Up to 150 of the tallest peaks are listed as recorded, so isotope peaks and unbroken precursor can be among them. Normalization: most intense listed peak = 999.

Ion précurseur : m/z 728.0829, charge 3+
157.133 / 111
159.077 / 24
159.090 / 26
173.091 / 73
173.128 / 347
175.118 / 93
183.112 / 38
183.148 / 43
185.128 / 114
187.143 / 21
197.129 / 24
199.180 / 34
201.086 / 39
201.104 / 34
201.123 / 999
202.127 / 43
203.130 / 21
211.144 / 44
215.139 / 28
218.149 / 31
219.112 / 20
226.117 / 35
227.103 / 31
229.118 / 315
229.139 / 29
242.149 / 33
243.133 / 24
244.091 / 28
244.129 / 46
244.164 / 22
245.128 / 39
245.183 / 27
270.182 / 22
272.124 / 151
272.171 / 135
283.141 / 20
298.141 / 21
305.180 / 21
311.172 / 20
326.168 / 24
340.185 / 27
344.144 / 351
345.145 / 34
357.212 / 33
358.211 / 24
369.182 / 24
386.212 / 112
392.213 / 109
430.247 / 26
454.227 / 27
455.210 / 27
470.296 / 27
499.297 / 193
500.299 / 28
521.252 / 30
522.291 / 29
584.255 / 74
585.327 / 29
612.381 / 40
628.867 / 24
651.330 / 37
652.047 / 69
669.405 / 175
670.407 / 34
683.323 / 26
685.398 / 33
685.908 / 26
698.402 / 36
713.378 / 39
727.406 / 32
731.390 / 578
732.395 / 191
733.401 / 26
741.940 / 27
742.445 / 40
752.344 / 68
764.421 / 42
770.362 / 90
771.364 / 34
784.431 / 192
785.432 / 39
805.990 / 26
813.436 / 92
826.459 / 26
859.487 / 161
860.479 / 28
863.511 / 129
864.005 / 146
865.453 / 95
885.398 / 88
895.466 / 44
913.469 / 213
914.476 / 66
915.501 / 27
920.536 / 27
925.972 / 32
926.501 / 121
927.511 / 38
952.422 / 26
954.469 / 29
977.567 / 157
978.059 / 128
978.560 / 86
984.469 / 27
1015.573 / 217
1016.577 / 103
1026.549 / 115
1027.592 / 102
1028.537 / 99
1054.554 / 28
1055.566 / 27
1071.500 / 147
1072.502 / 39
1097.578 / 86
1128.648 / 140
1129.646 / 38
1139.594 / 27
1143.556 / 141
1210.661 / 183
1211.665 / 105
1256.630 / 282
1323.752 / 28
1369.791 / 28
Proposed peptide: DIDIDKLIQLGVKPLESSAK (prob. 99%)
Molecular formula: C97H168N24O32
Mass error: +0.6 ppm
Matched intensity: 50%
Bond coverage: 15 of 19
Species: Saccharomyces cerevisiae
Measured neutral mass: 2181.227 Da
Identified fragments: y2 at 218.15 | y3 at 305.18 | y4 at 392.21 | y5 at 521.25 | y7 at 731.39 | y8 at 859.49 | y8^2 at 430.25 | y10 at 1015.57 | y11 at 1128.65 | y12^2 at 628.87 | y13 at 1369.79 | y13^2 at 685.40 | y14^2 at 741.94 | y15^2 at 805.99 | y16^2 at 863.51 | y18^2 at 977.57 | y18^3 at 652.05 | b2 at 229.12 | b3 at 344.14 | b7 at 813.44 | b8 at 926.50 | b9 at 1054.55 | b12 at 1323.75 | y7-18 at 713.38 | y10-18^2 at 499.30 | b6-17 at 683.32 | a2 at 201.12 | internal-SA at 159.08 | internal-PL-28 at 183.15 | internal-PL at 211.14 | internal-LE-28 at 215.14 | internal-IQ at 242.15 | internal-LE at 243.13 | internal-DK at 244.13 | internal-LGV at 270.18 | internal-PLE at 340.19 | internal-IDK at 357.21 | internal-IDKL at 470.30 | a2 M+1 at 202.13 | b3 M+1 at 345.15 | y7 M+1 at 732.40 | y7 M+2 at 733.40 | y14^2 M+1 at 742.45 | y16^2 M+1 at 864.01 | b8 M+1 at 927.51 | y10 M+1 at 1016.58 | b9 M+1 at 1055.57 | y11 M+1 at 1129.65

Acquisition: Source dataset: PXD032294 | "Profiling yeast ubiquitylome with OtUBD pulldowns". Origin (species): Saccharomyces cerevisiae. Recorded for this sample: material: whole cell lysate, affinity pulldown eluate; medium: YPD; time: mid-exponential phase. The proteins were cleaved with trypsin. The peptides were measured on Q Exactive.